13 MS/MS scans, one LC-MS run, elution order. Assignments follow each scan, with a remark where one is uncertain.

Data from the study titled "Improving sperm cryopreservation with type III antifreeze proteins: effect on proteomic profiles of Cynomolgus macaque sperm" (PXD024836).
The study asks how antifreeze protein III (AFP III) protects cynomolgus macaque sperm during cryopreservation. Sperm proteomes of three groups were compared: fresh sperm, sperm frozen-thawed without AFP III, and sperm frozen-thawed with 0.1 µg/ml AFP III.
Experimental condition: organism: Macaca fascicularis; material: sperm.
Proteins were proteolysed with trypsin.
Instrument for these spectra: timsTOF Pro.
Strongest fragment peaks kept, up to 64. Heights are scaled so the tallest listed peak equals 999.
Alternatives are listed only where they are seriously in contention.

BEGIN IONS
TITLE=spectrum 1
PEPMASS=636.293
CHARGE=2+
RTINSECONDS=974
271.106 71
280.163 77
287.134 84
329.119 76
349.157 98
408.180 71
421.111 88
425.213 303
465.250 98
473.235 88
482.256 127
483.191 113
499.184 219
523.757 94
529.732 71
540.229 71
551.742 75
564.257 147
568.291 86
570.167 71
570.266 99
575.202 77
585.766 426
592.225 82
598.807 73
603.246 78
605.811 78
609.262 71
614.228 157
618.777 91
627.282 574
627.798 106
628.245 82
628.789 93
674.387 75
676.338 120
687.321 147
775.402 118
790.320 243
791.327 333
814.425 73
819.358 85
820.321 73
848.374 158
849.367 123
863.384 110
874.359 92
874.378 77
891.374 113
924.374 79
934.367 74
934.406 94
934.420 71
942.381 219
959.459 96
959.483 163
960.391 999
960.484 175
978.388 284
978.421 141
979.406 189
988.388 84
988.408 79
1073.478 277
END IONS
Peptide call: TPIS[Dehydrated]TYSDSYR
Probability: 85%
Lower-ranked matches: n/a
Theoretical neutral mass: 1270.5830 Da | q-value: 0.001 | Observed mass: 1270.571 Da | Residues whose order the peaks leave open: Y10-R11
Marked peaks: y3 (425.21) | y4 (540.23) | y5 (627.28) | y6 (790.32) | y7 (891.37) | y8 (960.39) | y9 (1073.48) | y10^2+ (585.77) | b5 (482.26) | b9 (934.42) | y3-NH3 (408.18) | y5-H2O (609.26) | y7-NH3 (874.36) | y8-H2O (942.38) | int. PIS[Dehydrated] (280.16)

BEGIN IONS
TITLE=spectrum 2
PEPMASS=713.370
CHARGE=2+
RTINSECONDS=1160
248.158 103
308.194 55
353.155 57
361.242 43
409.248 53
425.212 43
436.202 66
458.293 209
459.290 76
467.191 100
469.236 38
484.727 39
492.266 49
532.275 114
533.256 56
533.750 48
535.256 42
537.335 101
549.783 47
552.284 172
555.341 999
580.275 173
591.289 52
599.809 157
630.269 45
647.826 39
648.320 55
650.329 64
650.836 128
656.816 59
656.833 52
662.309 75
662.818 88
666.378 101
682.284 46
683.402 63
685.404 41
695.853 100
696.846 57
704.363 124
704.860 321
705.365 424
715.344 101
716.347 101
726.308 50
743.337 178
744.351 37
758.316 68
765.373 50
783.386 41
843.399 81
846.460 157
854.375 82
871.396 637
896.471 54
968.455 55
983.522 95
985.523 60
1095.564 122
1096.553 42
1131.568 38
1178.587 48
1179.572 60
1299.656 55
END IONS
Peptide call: LNTNHYQPPLTK
Probability: 99%
Lower-ranked matches: n/a
Theoretical neutral mass: 1424.7412 Da | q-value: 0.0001 | Observed mass: 1424.725 Da | Residues whose order the peaks leave open: T3-N4, T11-K12
Marked peaks: y2 (248.16) | y3 (361.24) | y4 (458.29) | y5 (555.34) | y6 (683.40) | y7 (846.46) | y8 (983.52) | y8^2+ (492.27) | y10^2+ (599.81) | y11^2+ (656.83) | b5 (580.28) | b6 (743.34) | b7 (871.40) | b7^2+ (436.20) | b8 (968.46) | b8^2+ (484.73) | b9^2+ (533.26) | b10 (1178.59) | y5-H2O (537.34) | y6-NH3 (666.38) | y10-NH3^2+ (591.29) | y11-H2O^2+ (647.83) | y11-NH3^2+ (648.32) | b4-H2O (425.21) | b6-NH3 (726.31) | b7-NH3 (854.38) | a5 (552.28) | a6 (715.34) | a7 (843.40) | parent-H2O^2+ (704.36) | parent-NH3^2+ (704.86) | int. PPL (308.19) | int. TNH (353.16) | parent-NH3^2+ isotope (705.37)

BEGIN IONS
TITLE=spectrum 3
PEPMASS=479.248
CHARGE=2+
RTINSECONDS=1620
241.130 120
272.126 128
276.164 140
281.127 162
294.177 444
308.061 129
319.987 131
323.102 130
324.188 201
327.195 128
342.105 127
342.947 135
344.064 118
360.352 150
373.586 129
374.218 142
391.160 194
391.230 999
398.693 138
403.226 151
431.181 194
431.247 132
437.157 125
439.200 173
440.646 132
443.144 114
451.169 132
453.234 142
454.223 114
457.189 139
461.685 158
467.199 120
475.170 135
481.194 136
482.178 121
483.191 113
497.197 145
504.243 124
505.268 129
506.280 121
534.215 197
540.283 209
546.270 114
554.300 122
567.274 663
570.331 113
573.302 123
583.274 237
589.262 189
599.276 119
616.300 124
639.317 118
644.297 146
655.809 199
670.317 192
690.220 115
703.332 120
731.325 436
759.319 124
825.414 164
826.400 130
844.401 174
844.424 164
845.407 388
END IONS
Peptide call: LLN[Ammonia-loss]ENPFK
Probability: 55%
Lower-ranked matches: LLNEN[Ammonia-loss]PFK (confidence 10%)
The site of the modification is ambiguous.
Observed mass: 956.481 Da
Marked peaks (best match): y2 (294.18) | y3 (391.23) | y4 (505.27) | y6 (731.33) | y7 (844.42) | b3 (324.19) | b4 (453.23) | b5 (567.27) | y5-H2O (616.30) | y7-H2O (826.40)

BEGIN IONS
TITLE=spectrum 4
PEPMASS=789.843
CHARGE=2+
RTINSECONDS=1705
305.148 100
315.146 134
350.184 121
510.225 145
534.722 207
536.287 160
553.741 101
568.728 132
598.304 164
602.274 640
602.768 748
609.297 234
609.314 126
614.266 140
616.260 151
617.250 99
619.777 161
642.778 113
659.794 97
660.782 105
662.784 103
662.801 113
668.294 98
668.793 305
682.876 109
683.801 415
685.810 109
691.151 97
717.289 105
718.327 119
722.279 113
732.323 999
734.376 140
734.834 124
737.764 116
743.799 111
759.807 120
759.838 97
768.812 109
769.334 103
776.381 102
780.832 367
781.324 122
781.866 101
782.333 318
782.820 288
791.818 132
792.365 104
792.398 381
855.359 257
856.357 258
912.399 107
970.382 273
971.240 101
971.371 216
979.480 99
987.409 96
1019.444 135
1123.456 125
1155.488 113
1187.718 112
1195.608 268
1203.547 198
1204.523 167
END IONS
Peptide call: DPYPSHSADPYMAK
Probability: 99%
Lower-ranked matches: n/a
Theoretical neutral mass: 1577.6820 Da | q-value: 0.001 | Observed mass: 1577.671 Da | Residues whose order the peaks leave open: H6-A8, P10-K14
Marked peaks: y5 (609.31) | y9 (1019.44) | y9^2+ (510.23) | y10^2+ (553.74) | y11 (1203.55) | y11^2+ (602.27) | y12^2+ (683.80) | y13^2+ (732.32) | b8 (855.36) | b9 (970.38) | parent-H2O^2+ (780.83) | parent-NH3^2+ (781.32) | b8 isotope (856.36)

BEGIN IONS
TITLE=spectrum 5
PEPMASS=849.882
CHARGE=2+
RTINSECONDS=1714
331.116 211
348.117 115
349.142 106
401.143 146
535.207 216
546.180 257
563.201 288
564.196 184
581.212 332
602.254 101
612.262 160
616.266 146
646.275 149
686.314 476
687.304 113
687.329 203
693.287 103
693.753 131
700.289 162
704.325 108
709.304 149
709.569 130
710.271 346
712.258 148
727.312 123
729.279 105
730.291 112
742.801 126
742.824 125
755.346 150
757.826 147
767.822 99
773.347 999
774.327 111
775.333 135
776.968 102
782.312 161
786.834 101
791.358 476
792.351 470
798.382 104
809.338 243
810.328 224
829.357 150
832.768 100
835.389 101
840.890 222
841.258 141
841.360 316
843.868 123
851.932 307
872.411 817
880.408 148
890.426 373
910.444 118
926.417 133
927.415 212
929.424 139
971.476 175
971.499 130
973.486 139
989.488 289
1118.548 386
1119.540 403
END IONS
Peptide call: unassigned
Observed mass: 1697.749 Da

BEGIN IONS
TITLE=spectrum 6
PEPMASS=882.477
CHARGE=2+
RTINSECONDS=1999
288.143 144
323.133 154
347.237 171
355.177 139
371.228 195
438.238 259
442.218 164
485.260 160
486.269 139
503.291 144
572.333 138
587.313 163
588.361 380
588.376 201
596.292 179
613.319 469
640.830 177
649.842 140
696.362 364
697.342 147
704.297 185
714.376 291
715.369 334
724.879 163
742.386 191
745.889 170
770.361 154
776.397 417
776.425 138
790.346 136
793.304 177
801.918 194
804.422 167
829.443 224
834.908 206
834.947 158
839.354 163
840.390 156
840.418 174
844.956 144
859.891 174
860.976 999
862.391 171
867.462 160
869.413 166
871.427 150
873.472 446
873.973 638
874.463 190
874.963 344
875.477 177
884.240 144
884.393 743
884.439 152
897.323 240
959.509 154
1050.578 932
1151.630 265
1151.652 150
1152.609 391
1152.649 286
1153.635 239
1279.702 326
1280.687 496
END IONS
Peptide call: IVNSAQTGSFK[Carbamyl]QLTVK
Probability: 25%
Lower-ranked matches: IVNSAQTGSFKQLTVK[Carbamyl] (confidence 15%)
The site of the modification is ambiguous.
Observed mass: 1762.939 Da
Marked peaks (best match): y5 (588.38) | y9 (1050.58) | y10 (1151.65) | y11 (1279.70) | y14^2+ (776.40) | b6 (613.32) | b7 (714.38) | b6-NH3 (596.29) | b7-H2O (696.36) | b7-NH3 (697.34) | b9-H2O (840.42) | parent-H2O^2+ (873.47) | parent-NH3^2+ (873.97)

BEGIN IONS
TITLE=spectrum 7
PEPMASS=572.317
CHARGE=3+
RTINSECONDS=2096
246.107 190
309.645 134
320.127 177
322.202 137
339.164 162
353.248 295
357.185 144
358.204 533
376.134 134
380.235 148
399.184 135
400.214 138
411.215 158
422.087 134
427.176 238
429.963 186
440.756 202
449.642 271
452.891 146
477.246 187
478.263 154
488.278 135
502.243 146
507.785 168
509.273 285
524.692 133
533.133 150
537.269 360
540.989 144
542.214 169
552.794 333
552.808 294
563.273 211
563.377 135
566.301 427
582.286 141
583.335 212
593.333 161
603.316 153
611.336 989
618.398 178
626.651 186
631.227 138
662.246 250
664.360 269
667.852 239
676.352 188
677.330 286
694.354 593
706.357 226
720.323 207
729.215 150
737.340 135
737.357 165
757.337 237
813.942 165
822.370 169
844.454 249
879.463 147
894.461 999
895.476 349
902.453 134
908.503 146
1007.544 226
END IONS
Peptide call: VLS[Dehydrated]VETPLSIQAHPNK
Probability: 30%
Lower-ranked matches: n/a
Observed mass: 1713.929 Da
Marked peaks: y3 (358.20) | y5 (566.30) | y6 (694.35) | y10^2+ (552.81) | y12^2+ (667.85) | b6 (611.34) | b9 (908.50) | y6-NH3 (677.33) | int. S[Dehydrated]VET (399.18) | int. SIQA (400.21)

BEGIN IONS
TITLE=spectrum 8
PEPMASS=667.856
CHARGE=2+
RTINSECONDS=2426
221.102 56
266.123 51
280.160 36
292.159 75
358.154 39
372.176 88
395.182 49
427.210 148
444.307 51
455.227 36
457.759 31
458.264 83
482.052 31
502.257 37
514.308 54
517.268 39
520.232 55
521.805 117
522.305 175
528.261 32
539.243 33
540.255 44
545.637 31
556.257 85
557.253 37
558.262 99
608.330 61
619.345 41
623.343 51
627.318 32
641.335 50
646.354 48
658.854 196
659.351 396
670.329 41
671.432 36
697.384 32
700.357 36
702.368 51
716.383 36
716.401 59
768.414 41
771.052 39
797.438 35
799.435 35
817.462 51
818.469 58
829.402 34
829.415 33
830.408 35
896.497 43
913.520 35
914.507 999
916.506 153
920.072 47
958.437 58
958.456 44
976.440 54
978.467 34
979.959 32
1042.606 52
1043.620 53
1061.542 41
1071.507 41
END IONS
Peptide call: EYKPTVEEIVK
Probability: 70%
Lower-ranked matches: n/a
Observed mass: 1333.697 Da
Marked peaks: y7 (817.46) | y8 (914.51) | y8^2+ (457.76) | y9 (1042.61) | y9^2+ (521.81) | y8-H2O (896.50) | b6-H2O (700.36) | b7-H2O (829.40) | b8-H2O (958.44) | parent-H2O^2+ (658.85) | parent-NH3^2+ (659.35) | int. PTVEE (556.26) | b7-H2O isotope (830.41)

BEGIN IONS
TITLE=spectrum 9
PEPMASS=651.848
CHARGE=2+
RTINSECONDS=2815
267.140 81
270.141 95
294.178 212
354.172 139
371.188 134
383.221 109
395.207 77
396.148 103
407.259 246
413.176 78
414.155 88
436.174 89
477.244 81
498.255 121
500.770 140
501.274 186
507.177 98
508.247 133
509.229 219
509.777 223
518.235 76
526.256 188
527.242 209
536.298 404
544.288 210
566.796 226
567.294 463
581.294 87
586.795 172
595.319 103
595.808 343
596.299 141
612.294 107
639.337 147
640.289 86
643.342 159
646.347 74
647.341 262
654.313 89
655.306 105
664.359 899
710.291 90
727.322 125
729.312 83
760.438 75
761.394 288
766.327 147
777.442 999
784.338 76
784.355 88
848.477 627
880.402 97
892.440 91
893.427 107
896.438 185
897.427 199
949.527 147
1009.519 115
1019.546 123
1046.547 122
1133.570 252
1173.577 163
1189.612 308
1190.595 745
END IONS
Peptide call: ISKQE[Dehydrated]AQELFK
Probability: 45%
Lower-ranked matches: IS[Dehydrated]KQEAQELFK (confidence 40%)
The site of the modification is ambiguous.
Observed mass: 1301.681 Da
Marked peaks (best match): y2 (294.18) | y3 (407.26) | y4 (536.30) | y5 (664.36) | y10 (1189.61) | b6 (639.34) | b8 (896.44) | b9 (1009.52) | y5-H2O (646.35) | y5-NH3 (647.34) | y10-NH3^2+ (586.80) | parent-NH3^2+ (643.34) | int. QEL (371.19)

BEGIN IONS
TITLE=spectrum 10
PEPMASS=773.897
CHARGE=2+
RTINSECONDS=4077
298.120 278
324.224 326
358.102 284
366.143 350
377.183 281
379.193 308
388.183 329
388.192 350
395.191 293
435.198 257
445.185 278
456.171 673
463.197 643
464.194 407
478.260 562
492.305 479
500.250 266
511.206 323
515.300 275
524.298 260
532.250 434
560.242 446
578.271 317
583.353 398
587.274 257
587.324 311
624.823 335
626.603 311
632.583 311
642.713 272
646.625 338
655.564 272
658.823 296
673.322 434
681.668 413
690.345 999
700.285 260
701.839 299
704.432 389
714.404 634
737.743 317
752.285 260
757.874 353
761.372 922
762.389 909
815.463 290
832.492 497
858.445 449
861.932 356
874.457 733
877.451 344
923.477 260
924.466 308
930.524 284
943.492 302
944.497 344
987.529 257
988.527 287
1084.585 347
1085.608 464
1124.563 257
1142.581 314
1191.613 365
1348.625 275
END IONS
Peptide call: PFMSPLLAPDSMLK
Probability: 90%
Lower-ranked matches: n/a
Theoretical neutral mass: 1545.7935 Da | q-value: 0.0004 | Observed mass: 1545.779 Da | Residues whose order the peaks leave open: P1-S4, P9-D10, S11-K14
Marked peaks: y4 (478.26) | y6 (690.35) | y7 (761.37) | y8 (874.46) | y9 (987.53) | y10 (1084.59) | b4 (463.20) | b5 (560.24) | y6-NH3 (673.32) | b4-H2O (445.19) | a4 (435.20) | a5 (532.25) | y9 isotope (988.53)

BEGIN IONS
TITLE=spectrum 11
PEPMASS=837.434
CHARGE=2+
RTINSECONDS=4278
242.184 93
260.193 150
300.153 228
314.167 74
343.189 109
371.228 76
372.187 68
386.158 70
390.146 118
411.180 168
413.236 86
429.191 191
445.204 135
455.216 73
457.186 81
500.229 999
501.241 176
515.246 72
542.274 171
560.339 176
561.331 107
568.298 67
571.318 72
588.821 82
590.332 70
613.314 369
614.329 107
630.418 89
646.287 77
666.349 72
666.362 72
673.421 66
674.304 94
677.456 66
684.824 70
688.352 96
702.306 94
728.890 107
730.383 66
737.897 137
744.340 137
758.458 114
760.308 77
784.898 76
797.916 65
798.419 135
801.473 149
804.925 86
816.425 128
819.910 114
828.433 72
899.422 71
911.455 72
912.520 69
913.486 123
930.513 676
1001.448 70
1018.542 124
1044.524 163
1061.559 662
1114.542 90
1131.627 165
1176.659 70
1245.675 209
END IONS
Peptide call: AEVEAIMEQLK[Carbamyl]ELK
Probability: 90%
Lower-ranked matches: n/a
Theoretical neutral mass: 1672.8706 Da | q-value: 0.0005 | Observed mass: 1672.853 Da | Residues whose order the peaks leave open: A1-V3, K11-E12, L13-K14
Marked peaks: y2 (260.19) | y4 (560.34) | y5 (673.42) | y6 (801.47) | y7 (930.51) | y8 (1061.56) | y10 (1245.68) | b3 (300.15) | b4 (429.19) | b5 (500.23) | b6 (613.31) | b7 (744.34) | b9 (1001.45) | b10 (1114.54) | y2-H2O (242.18) | y3-H2O (371.23) | y7-H2O (912.52) | y7-NH3 (913.49) | y8-NH3 (1044.52) | y10-H2O^2+ (614.33) | y12-NH3^2+ (728.89) | b4-H2O (411.18) | parent-H2O^2+ (828.43) | int. EAI (314.17) | int. VEAI (413.24) | int. EAIM (445.20)

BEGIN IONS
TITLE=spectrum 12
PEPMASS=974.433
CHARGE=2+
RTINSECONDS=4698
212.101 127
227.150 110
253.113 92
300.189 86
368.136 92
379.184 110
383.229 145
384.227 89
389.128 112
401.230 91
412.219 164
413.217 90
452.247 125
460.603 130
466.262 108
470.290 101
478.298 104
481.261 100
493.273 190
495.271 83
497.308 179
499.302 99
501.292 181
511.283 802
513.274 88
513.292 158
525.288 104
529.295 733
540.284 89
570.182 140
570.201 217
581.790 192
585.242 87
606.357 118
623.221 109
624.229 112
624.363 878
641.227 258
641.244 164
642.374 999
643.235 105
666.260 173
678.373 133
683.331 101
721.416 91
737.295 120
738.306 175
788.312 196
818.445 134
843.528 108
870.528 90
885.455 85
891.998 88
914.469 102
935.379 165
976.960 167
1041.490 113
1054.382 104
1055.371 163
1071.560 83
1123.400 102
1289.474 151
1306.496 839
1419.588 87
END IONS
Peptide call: QTVTVLPGGC[Carbamidomethyl]FFASDDSF
Probability: 90%
Lower-ranked matches: n/a
Theoretical neutral mass: 1946.8720 Da | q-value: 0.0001 | Observed mass: 1946.851 Da | Residues whose order the peaks leave open: Q1-V5, P7-C10, S14-F18
Marked peaks: y5 (570.20) | y6 (641.24) | y7 (788.31) | y8 (935.38) | y12 (1306.50) | y13 (1419.59) | b5 (529.30) | b6 (642.37) | y6-H2O (623.22) | b2-H2O (212.10) | b4-H2O (412.22) | b5-H2O (511.28) | b6-H2O (624.36) | b7-H2O (721.42) | int. VTV (300.19) | int. ASDD (389.13)

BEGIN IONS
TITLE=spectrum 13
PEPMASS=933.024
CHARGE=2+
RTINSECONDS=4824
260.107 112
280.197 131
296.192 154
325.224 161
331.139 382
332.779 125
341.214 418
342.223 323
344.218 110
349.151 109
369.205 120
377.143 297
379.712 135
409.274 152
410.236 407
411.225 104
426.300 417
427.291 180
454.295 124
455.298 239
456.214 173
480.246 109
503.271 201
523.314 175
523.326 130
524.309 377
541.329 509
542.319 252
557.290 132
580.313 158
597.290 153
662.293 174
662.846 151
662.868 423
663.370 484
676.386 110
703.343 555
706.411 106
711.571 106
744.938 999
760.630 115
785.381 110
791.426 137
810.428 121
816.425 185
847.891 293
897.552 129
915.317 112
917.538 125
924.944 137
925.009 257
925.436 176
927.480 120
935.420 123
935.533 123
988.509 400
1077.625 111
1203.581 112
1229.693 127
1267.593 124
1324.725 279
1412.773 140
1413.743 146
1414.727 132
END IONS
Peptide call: ILNISPPLNLNPVWFK
Probability: 65%
Lower-ranked matches: n/a
Observed mass: 1864.033 Da
Marked peaks: y11 (1324.73) | y11^2+ (662.87) | b3 (341.21) | b4 (454.30) | b5 (541.33) | b5-H2O (523.31) | a4 (426.30) | y11^2+ isotope (663.37)